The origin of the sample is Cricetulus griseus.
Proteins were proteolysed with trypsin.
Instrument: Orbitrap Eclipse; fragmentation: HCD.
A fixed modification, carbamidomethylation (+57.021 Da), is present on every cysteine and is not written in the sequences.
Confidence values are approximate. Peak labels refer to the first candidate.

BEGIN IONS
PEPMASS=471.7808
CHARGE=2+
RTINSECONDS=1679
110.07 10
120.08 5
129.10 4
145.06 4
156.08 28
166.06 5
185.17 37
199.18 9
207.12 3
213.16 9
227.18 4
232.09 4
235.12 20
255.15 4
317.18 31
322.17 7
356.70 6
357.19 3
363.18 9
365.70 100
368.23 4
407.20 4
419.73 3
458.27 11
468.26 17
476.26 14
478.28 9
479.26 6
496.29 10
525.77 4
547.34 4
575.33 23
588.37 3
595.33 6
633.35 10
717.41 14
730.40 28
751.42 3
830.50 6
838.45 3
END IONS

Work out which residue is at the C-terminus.
H (histidine).

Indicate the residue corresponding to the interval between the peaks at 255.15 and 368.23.
The two peaks differ by 113.08; this matches leucine or isoleucine (L/I), residue mass 113.08.

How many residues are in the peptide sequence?
Residues: 8.

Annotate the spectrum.
imm H at 110.07; y1 at 156.08; a2 at 185.17; int PH-CO at 207.12; b2 at 213.16; int PH at 235.12; y2 at 255.15; y5 2+ at 317.18; y6-NH3 2+ at 357.19; int PHQ at 363.18; y6 2+ at 365.70; y3 at 368.23; int PHQL at 476.26; y4-H2O at 478.28; y4-NH3 at 479.26; y4 at 496.29; a5 at 547.34; b5 at 575.33; y5 at 633.35; y6 at 730.40

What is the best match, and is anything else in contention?
LVPHQLVH - very high
Looks chimeric with: SGSMDPSGVHPSVR (3+), giving b2 at 145.06; b3 at 232.09; y4 at 458.27; y5 at 595.33; y7 at 751.42; y8 at 838.45